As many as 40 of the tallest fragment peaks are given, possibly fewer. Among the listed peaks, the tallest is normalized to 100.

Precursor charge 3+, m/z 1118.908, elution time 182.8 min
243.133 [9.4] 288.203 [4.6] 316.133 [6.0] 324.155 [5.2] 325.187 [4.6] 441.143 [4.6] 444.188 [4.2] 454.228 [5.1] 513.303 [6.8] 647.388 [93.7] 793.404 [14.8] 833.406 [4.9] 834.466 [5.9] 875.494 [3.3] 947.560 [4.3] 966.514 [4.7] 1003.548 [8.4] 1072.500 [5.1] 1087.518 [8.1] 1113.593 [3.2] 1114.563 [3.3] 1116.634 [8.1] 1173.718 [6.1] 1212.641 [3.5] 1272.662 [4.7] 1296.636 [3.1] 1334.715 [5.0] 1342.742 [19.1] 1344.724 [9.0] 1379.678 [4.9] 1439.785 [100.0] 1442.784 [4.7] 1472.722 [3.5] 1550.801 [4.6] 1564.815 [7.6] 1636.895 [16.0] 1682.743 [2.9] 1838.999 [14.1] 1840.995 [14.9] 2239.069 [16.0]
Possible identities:
1. KLVGDPNLEFVEM(+15.99)PAMQPPEIQIDPYLVR - toss-up, 55%
2. KLVGDPNLEFVEMPAM(+15.99)QPPEIQIDPYLVR - long shot, 35%
Localization is not certain.
From protein: GTP-binding nuclear protein (G4V793)
Position in protein: 166-194
Species: Schistosoma mansoni
Precursor neutral mass: 3353.702 Da
Explained peaks, taking the likeliest candidate: LE internal = 243.133, M(+15.99)PA internal = 316.133, PPE internal = 324.155, PNL internal = 325.187, PNLE internal = 454.228, b5 = 513.303, y5 = 647.388, b14^2+ = 793.404, y7 = 875.494, b9 = 966.514, y8 = 1003.548, b10 = 1113.593, y9 = 1116.634, b11 = 1212.641, y11 = 1342.742, y12 = 1439.785, y13-NH3 = 1550.801, b20 = 2239.069

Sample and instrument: The sample material stems from Schistosoma mansoni. Cleaved with trypsin.